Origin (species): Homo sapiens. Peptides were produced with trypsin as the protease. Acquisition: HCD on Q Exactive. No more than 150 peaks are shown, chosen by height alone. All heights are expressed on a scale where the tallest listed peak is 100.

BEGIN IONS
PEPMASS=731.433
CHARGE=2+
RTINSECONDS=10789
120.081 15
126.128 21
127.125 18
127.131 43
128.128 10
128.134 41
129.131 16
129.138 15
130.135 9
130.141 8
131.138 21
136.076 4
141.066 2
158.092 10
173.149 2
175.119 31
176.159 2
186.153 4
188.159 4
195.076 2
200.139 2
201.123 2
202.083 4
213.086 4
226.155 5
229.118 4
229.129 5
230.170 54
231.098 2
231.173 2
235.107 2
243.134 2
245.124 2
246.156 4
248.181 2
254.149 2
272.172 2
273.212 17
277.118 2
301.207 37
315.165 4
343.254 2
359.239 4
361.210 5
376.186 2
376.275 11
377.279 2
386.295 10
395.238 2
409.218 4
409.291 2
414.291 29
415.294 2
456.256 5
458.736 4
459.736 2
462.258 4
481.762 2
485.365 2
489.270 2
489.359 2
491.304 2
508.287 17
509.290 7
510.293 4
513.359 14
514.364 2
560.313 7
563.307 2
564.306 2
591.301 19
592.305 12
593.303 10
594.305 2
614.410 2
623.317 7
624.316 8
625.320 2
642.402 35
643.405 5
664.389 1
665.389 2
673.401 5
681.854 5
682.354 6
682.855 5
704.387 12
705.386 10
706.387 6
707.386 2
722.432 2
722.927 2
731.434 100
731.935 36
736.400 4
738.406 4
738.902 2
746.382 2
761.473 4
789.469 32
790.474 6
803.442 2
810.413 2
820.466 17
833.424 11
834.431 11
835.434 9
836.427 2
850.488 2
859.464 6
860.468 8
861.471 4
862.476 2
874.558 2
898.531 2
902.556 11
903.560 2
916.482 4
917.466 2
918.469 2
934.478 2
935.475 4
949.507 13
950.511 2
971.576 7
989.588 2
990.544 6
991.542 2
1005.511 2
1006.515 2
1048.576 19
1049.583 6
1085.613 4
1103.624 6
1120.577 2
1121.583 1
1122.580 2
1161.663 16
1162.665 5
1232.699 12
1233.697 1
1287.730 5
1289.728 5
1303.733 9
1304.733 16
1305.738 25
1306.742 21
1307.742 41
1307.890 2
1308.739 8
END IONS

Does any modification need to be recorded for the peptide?
Yes, it bears a TMT 6/10/11-plex tag on the N-terminus.

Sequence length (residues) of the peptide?
A total of 11 residues.

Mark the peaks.
precursor++ at 731.434; cleaved tag at 230.170; reporter at 127.131; reporter at 128.134; b1 at 301.207; precursor++ iso1 at 731.935; b4 at 642.402; b5 at 789.469; y1 at 175.119; b2 at 414.291; reporter at 131.138; reporter at 126.128; y9 at 1048.576; reporter at 127.125; y7 at 820.466; a1 at 273.212; reporter at 129.131; y10 at 1161.663; reporter at 129.138; Imm-F at 120.081; b3 at 513.359; y8 at 949.507; b6 at 902.556; reporter at 128.128; a2 at 386.295; y1-NH3 at 158.092; reporter at 130.135; reporter at 130.141; y5 at 560.313; b7-H2O at 971.576; y9 iso1 at 1049.583; b8 at 1103.624; b5 iso1 at 790.474; y6 at 673.401; y4-NH3 at 456.256; y2-NH3 at 229.129; b4 iso1 at 643.405; y10 iso1 at 1162.665; internal VE at 229.118; internal SN at 202.083; b8-H2O at 1085.613; a5 at 761.473; y2 at 246.156; y3 at 359.239; internal LSN at 315.165; y8 iso1 at 950.511; cleaved tag iso1 at 231.173; precursor-NH3++ at 722.927; a3 at 485.365; b6 iso1 at 903.560; internal LS at 201.123; internal VEF at 376.186; b2 iso1 at 415.294; internal EF at 277.118; y7-NH3 at 803.442; b7 at 989.588; a6 at 874.558; a4 at 614.410; precursor-H2O++ at 722.432; b3 iso1 at 514.364; internal IVEF at 489.270

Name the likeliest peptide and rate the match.
[TMT6plex]-AIVEFLSNLAR
Match confidence: almost certain, 99%

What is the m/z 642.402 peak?
mz=642.402; ion=b4; description=the first 4 residues (AIVE), charge 1+

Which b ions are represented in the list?
b1, b2, b3, b4, b5, b6, b7 and b8.